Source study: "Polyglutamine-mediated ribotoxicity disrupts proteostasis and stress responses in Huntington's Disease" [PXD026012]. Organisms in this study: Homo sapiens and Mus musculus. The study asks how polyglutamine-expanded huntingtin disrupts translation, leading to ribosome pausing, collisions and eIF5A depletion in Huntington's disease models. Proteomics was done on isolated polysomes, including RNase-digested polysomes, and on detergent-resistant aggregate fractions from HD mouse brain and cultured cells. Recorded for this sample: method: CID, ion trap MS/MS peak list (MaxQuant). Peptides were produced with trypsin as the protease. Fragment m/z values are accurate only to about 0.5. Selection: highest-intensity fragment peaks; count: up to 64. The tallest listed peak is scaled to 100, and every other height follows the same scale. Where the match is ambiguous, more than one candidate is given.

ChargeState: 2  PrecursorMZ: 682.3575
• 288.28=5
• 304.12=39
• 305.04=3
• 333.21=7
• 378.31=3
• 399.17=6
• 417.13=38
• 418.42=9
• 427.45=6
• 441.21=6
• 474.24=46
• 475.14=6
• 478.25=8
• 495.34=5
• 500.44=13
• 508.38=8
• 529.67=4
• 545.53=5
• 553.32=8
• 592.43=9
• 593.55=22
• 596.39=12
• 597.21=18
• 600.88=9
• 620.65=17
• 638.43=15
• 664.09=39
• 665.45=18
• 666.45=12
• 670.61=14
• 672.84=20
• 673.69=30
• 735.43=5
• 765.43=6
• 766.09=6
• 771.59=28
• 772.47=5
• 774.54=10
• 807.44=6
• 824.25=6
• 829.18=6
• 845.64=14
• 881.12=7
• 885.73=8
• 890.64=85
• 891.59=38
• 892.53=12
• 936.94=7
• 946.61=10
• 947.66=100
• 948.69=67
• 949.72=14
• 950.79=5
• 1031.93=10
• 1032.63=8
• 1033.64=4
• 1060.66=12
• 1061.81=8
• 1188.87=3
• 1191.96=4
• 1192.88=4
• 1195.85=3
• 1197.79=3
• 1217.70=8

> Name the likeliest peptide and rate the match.
(+43.01)-EMLGPVTFIWK
Est. probability: 90%

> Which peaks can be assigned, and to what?
304.12 [b2] | 333.21 [y2] | 399.17 [b3-18] | 417.13 [b3] | 474.24 [b4] | 475.14 [b4 M+1] | 553.32 [b5-18] | 593.55 [y4] | 596.39 [y10^2+] | 670.61 [b6] | 673.69 [p-18^2+] | 771.59 [b7] | 772.47 [b7 M+1] | 890.64 [y7] | 891.59 [y7 M+1] | 947.66 [y8] | 948.69 [y8 M+1] | 1060.66 [y9] | 1061.81 [y9 M+1] | 1191.96 [y10] | 1217.70 [b10]

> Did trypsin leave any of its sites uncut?
No missed sites.

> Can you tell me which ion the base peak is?
The signal at m/z 947.66 corresponds to y8, namely the last 8 residues (GPVTFIWK), charge 1+.

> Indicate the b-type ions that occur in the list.
b2, b3, b4, b6, b7 and b10.